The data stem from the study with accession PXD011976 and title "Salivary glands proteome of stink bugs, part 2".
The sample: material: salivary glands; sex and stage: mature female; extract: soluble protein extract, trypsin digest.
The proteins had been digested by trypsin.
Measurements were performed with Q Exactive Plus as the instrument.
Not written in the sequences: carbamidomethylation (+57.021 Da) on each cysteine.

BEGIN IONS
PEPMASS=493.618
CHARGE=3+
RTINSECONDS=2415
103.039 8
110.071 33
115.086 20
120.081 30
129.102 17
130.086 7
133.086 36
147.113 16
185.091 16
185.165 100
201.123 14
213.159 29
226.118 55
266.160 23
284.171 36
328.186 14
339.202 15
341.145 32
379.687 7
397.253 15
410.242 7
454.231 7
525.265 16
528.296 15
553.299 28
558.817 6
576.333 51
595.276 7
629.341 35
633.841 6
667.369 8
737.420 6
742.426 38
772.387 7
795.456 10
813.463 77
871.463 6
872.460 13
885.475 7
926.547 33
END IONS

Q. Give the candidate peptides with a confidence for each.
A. {"IVDPQIAITMLHK": "99%"}

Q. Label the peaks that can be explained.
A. 185.165 [a2], 813.463 [y7], 226.118 [internal PQ], 576.333 [y10++], 742.426 [y6], 284.171 [y2], 629.341 [y5], 110.071 [imm H], 926.547 [y8], 341.145 [internal DPQ], 213.159 [b2], 553.299 [b5], 266.160 [y2-H2O], 129.102 [y1-H2O], 147.113 [y1], 339.202 [internal PQI], 397.253 [y3], 528.296 [y4], 328.186 [b3], 795.456 [y7-H2O], 454.231 [internal DPQI], 130.086 [y1-NH3], 410.242 [internal PQIA], 633.841 [y11++], 737.420 [b7]

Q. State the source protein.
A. RRM domain-containing protein (NEZAVI_LOCUS14528, A0A9P0HRR8), residues 176 to 188.

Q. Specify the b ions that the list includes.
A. b2, b3, b5 and b7.

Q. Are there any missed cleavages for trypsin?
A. Zero.

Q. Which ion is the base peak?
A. m/z 185.165 is identified as a2, representing the first 2 residues (IV), charge 1+, minus CO.